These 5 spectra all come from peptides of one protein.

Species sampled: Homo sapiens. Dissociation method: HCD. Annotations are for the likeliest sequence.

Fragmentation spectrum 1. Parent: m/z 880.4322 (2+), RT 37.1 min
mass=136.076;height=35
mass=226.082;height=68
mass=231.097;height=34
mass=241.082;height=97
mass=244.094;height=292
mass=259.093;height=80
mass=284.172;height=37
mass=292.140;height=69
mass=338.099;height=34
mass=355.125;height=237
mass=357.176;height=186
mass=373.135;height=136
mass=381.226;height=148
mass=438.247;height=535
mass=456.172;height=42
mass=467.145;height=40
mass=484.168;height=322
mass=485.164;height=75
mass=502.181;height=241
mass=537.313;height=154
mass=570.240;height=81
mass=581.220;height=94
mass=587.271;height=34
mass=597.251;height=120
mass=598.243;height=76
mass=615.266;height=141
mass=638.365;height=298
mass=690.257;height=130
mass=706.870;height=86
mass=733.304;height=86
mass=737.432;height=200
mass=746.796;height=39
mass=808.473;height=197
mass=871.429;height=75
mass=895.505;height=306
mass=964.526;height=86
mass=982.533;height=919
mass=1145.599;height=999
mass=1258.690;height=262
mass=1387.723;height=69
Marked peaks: 1145.60 [y11+]; 982.53 [y10+]; 438.25 [y4+]; 484.17 [b4-H2O+]; 895.51 [y9+]; 638.37 [y6+]; 244.09 [int EN]; 1258.69 [y12+]; 502.18 [b4+]; 355.13 [b3-H2O+]; 737.43 [y7+]; 808.47 [y8+]; 357.18 [int NEL]; 537.31 [y5+]; 381.23 [y3+]; 615.27 [b5+]; 373.14 [b3+]; 597.25 [b5-H2O+]; 241.08 [b2-H2O+]; 964.53 [y10-H2O+]; 259.09 [b2+]; 598.24 [b5-NH3+]; 871.43 [precursor-H2O++]; 292.14 [int GPH]; 1387.72 [y13+]; 226.08 [int EN-H2O]; 284.17 [y2+]; 136.08 [immonium Y]; 587.27 [a5+]; 231.10 [a2+]
Hits:
1. EENELYSSAVTVGPHK | 0.99

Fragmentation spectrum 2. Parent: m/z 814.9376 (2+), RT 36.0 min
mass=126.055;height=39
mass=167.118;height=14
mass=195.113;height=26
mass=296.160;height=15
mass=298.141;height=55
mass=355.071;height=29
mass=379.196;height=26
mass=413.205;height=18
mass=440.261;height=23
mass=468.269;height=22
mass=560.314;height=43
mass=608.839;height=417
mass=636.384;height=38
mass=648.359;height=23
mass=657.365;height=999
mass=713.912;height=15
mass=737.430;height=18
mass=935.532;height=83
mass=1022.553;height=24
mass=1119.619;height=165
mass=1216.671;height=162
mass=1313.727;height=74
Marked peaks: 657.37 [y13++]; 608.84 [y12++]; 1119.62 [y11+]; 1216.67 [y12+]; 935.53 [y9+]; 1313.73 [y13+]; 298.14 [b3-H2O+]; 560.31 [y11++]; 636.38 [y6+]; 379.20 [int PPPS]; 195.11 [int PP]; 648.36 [y13-H2O++]; 440.26 [y4+]; 468.27 [y9++]; 737.43 [y7+]; 413.21 [b4+]; 713.91 [y14++]; 167.12 [int PP-CO]
Hits:
1. DSLPPPSPTTPVPAPR | 0.99

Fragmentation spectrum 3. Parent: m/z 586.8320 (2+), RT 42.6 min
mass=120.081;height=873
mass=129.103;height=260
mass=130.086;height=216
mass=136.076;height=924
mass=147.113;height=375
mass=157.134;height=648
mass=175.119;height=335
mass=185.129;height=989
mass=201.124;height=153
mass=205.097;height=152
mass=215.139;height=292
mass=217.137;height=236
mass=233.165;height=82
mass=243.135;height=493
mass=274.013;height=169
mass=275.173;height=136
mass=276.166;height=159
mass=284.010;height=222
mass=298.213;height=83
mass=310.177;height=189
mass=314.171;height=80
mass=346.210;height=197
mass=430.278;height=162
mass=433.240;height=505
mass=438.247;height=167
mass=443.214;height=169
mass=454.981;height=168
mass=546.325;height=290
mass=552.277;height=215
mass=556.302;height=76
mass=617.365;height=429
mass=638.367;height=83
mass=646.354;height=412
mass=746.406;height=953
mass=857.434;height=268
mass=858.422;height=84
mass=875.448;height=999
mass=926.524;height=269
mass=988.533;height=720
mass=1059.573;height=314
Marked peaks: 875.45 [y8+]; 185.13 [b2+]; 746.41 [y7+]; 988.53 [y9+]; 157.13 [a2+]; 433.24 [y4+]; 243.14 [int LE]; 617.37 [y6+]; 147.11 [y1+]; 1059.57 [y10+]; 215.14 [int LE-CO]; 546.33 [y5+]; 857.43 [y8-H2O+]; 129.10 [y1-H2O+]; 130.09 [y1-NH3+]; 346.21 [y3+]; 443.21 [int ALEE]; 201.12 [int IS]; 275.17 [y2+]; 858.42 [y8-NH3+]; 298.21 [b3+]; 314.17 [int ALE]; 556.30 [b5+]
Hits:
1. LALEEAISAQK | 0.99

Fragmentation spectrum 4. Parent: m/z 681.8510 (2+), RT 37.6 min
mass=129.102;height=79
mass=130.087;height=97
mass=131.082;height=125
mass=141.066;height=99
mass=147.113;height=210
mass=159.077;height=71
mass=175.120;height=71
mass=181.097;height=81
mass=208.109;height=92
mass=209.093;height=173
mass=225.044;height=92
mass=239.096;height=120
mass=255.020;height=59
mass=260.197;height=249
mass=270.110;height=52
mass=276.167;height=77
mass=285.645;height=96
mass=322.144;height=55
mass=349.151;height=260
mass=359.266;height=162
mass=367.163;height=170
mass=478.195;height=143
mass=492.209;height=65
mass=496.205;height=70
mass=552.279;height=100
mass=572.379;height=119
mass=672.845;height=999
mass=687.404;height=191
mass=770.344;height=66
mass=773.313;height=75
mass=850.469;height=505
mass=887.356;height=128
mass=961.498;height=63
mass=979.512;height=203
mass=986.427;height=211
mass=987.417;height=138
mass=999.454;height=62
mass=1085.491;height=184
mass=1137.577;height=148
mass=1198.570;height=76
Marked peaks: 672.85 [precursor-H2O++]; 850.47 [y7+]; 260.20 [y2+]; 986.43 [b9-H2O+]; 147.11 [y1+]; 979.51 [y8+]; 687.40 [y6+]; 1085.49 [b10-H2O+]; 209.09 [b2-NH3+]; 367.16 [b4-NH3+]; 359.27 [y3+]; 1137.58 [y10+]; 987.42 [b9-NH3+]; 887.36 [b8-H2O+]; 131.08 [int GT-CO]; 572.38 [y5+]; 141.07 [int GT-H2O]; 130.09 [y1-NH3+]; 208.11 [b2-H2O+]; 129.10 [y1-H2O+]; 1198.57 [b11-H2O+]; 773.31 [b7-H2O+]; 159.08 [int GT]; 496.21 [b5-NH3+]; 492.21 [int YDNV]; 961.50 [y8-H2O+]
Hits:
1. QPGTEYDNVVLK | 0.99

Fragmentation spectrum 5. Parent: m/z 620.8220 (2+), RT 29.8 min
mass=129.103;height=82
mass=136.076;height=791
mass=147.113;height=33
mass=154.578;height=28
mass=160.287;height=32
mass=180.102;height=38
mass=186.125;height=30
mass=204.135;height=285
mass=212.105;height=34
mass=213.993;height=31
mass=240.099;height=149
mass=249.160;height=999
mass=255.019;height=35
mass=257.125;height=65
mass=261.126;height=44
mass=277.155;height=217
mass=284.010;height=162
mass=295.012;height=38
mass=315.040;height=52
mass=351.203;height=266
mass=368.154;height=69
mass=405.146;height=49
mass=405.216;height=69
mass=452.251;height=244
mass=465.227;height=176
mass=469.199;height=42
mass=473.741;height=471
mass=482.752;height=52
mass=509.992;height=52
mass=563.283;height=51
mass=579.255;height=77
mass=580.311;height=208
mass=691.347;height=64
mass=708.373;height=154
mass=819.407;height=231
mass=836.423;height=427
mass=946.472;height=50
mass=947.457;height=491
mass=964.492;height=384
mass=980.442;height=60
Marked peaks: 249.16 [a2+]; 136.08 [immonium Y]; 947.46 [y8-NH3+]; 473.74 [y8-H2O++]; 836.42 [y7+]; 964.49 [y8+]; 204.14 [y2+]; 351.20 [y3+]; 452.25 [y4+]; 819.41 [y7-NH3+]; 277.16 [b2+]; 580.31 [y5+]; 708.37 [y6+]; 129.10 [y1-H2O+]; 405.22 [b3+]; 257.13 [int QQ]; 691.35 [y6-NH3+]; 482.75 [y8++]; 563.28 [y5-NH3+]; 946.47 [y8-H2O+]; 147.11 [y1+]; 186.13 [y2-H2O+]
Hits:
1. YLQQQQTFGK | 0.99

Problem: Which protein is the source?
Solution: Docking protein 2 (DOK2, O60496).

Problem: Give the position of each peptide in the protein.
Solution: YLQQQQTFGK (12-21), EENELYSSAVTVGPHK (134-149), LALEEAISAQK (236-246), DSLPPPSPTTPVPAPR (276-291), QPGTEYDNVVLK (397-408).

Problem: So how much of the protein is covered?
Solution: 65 out of 412 residues (16%).